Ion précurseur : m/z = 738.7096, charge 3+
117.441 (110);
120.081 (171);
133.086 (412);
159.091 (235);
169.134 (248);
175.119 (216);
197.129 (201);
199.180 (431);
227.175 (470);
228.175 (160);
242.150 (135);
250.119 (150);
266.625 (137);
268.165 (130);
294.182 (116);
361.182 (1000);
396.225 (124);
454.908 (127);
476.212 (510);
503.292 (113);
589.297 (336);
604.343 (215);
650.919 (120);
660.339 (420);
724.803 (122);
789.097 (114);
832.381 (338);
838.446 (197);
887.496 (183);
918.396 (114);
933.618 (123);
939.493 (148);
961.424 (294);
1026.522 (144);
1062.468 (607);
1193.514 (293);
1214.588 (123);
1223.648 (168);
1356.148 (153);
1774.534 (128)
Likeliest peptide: ILLQGTPVAQMTED[Carbamidomethyl]AIDGER - 75%
Peak labels: y1 (175.119) | y3 (361.182) | y4 (476.212) | y5 (589.297) | y6 (660.339) | y7 (832.381) | y8 (961.424) | y9 (1062.468) | y10 (1193.514) | b2 (227.175) | a2 (199.180) | internal PV-CO (169.134) | internal PV (197.129) | internal LQ (242.150) | internal PVA (268.165) | internal PVAQ (396.225)

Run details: The sample was prepared from Homo sapiens. The study asks how silencing of the surface molecule CD99 changes the proteome of Ewing sarcoma cells and their extracellular vesicles. Stable CD99-silenced (shRNA) and scrambled-control TC-71 cells were compared by label-free proteomics. This deposit holds the vesicle runs: two variants, each with two biological replicates injected twice. Sample conditions: strain: TC-71; material: extracellular vesicles from cell culture medium; health: Ewing sarcoma; medium: IMDM with 10% vesicle-depleted fetal bovine serum; time: 24 h conditioning; extract: RIPA lysate, tryptic digest. Digestion of the proteins employed trypsin. The measurements were made on Q Exactive.